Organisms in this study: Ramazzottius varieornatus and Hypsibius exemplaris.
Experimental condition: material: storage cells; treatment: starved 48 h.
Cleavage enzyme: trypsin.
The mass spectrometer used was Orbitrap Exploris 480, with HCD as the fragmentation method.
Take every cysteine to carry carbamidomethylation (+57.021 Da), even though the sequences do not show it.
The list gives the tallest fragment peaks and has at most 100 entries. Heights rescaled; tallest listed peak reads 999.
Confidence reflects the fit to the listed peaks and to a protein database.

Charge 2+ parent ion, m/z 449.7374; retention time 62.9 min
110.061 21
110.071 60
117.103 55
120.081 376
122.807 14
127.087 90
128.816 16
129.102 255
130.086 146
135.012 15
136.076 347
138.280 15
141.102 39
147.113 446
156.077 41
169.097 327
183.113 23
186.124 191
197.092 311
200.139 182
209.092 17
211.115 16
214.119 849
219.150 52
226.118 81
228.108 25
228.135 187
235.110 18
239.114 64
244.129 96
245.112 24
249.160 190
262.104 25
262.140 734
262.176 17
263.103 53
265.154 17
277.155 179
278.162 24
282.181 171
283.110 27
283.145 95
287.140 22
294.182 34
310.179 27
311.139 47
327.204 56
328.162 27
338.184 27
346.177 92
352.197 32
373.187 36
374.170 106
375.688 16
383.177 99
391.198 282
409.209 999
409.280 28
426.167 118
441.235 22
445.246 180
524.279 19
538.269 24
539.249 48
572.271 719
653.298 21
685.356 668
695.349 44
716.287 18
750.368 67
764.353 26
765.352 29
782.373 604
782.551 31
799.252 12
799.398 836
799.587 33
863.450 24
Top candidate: VNLYFDK (tentative); VNIYFDK (tentative)
Measured neutral mass: 897.460 Da
Interpreted peaks, assuming the first: 120.081 F immonium, 129.102 y1-H2O+, 130.086 y1-NH3+, 136.076 Y immonium, 147.113 y1+, 186.124 a2+, 197.092 b2-NH3+, 200.139 NL-CO internal, 214.119 b2+, 228.135 NL internal, 235.110 FD-CO internal, 244.129 y2-H2O+, 245.112 y2-NH3+, 249.160 LY-CO internal, 262.140 y2+, 263.103 FD internal, 277.155 LY internal, 283.145 YF-CO internal, 310.179 b3-NH3+, 311.139 YF internal, 327.204 b3+, 391.198 y3-H2O+, 409.209 y3+, 426.167 YFD internal, 538.269 NLYF internal, 539.249 LYFD internal, 572.271 y4+, 685.356 y5+, 782.373 y6-NH3+, 799.398 y6+